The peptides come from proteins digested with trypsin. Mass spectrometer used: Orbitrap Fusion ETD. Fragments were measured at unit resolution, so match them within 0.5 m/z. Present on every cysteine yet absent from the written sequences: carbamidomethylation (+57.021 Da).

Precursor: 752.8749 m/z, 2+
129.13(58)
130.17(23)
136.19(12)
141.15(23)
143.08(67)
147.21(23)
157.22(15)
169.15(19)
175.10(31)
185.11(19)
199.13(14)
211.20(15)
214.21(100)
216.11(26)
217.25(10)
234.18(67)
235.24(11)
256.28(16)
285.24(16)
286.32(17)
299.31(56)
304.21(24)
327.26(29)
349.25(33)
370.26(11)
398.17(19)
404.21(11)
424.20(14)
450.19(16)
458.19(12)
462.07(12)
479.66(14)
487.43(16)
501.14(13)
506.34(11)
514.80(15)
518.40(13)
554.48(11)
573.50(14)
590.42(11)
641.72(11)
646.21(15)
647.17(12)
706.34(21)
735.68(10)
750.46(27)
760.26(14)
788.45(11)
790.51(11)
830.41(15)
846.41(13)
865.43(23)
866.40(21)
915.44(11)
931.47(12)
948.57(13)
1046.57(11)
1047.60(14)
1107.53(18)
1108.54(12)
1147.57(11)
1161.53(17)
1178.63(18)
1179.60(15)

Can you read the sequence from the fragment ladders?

The precursor ion at m/z 752.8749 carries charge 2+, so its neutral mass is 1503.735 Da.

Series: y; read from: C-terminus; start: water plus a proton (19.018):
y1 147.21: +128.19 = K/Q
y2 234.18: +86.97 = S
y3 349.25: +115.07 = D
y? 590.42: +241.17 = maybe K/Q + L/I; order not shown
y? 750.46: +160.04 = C(+57.02)
y? 865.43: +114.97 = D
y? 1107.53: +242.10 = maybe E + L/I, or K/Q + N; order not shown
y? 1178.63: +71.10 = A
The whole peptide (MH+) lies 326.11 above the last y ion, matching a mass that would fit Y + Y

b ions: N-terminus first, starting mass one proton (1.007):
b2 143.08: +142.07 = a mass that would fit A + A
b3 214.21: +71.13 = A
b4 327.26: +113.05 = L/I
b5 398.17: +70.91 = A
b? 915.44: +517.27 = an open gap

The steps fix [gap 142.07]ALA[gap 242.10]DC[gap 241.17]DS(K/Q), where a mass stands for residues that they leave open. Any L could be I.

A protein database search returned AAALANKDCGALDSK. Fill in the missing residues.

The gap of 142.07 is AA, calculated 142.074.
The gap of 242.10 is NK, calculated 242.138.
The gap of 241.17 is GAL, calculated 241.143.
Total: 1503.735 Da calculated, 1503.735 Da from the precursor.

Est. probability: 0.99
Ion assignments:
- 129.13: y1-H2O
- 143.08: b2
- 147.21: y1
- 214.21: b3
- 234.18: y2
- 299.31: a4
- 327.26: b4
- 349.25: y3
- 370.26: a5
- 398.17: b5
- 554.48: y10++
- 590.42: y6
- 750.46: y7
- 865.43: y8
- 915.44: b9
- 1107.53: y10
- 1108.54: y10 isotope
- 1161.53: y11-NH3
- 1178.63: y11
- 1179.60: y11 isotope